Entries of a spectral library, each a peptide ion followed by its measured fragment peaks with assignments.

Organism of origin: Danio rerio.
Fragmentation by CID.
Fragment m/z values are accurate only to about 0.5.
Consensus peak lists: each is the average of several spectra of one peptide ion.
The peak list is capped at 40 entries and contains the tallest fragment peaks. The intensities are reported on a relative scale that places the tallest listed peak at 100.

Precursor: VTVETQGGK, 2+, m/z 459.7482
128.0, 4%
172.8, 9%
182.8, 3%
200.2, 4%
200.8, 25% = b2
201.8, 3%
237.0, 5%
261.0, 6% = y3
282.0, 13% = b3-H2O
350.6, 8%
351.2, 5%
359.0, 4%
359.6, 21% = y7++
360.2, 9%
372.2, 3% = y4-NH3
389.2, 4% = y4
410.2, 3% = y8++
429.2, 8% = b4
441.8, 3%
450.8, 73% = precursor-H2O++
451.2, 45%
451.8, 11%
452.2, 4%
453.2, 3%
455.2, 5%
489.4, 4%
490.2, 23% = y5
491.2, 6% = y5 13C
601.2, 3% = y6-H2O
619.2, 36% = y6
620.2, 8% = y6 13C
700.4, 5% = y7-H2O
701.4, 4%
717.6, 5%
718.4, 100% = y7
719.4, 38% = y7 13C
720.4, 7%
819.4, 11% = y8
820.4, 3% = y8 13C
829.4, 3%
Reliability: 99%

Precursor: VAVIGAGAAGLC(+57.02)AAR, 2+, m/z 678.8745
317.2, 11% = y3
477.2, 30% = y4
590.4, 26% = y5
594.4, 12%
611.4, 11% = a8
614.0, 10%
625.2, 10%
630.8, 17%
633.4, 12%
639.4, 31% = b8
647.4, 100% = y6
661.8, 16%
669.8, 35% = precursor-H2O++
670.4, 32%
672.2, 23%
692.6, 16%
710.4, 40% = b9
719.4, 28%
720.4, 12%
767.4, 27% = b10
833.2, 10%
846.4, 25% = y9
862.6, 10% = b11-H2O
880.4, 26% = b11
907.0, 52%
917.6, 12% = y10
974.6, 31% = y11
1040.6, 16% = b12
1182.6, 13% = b14
Reliability: 99%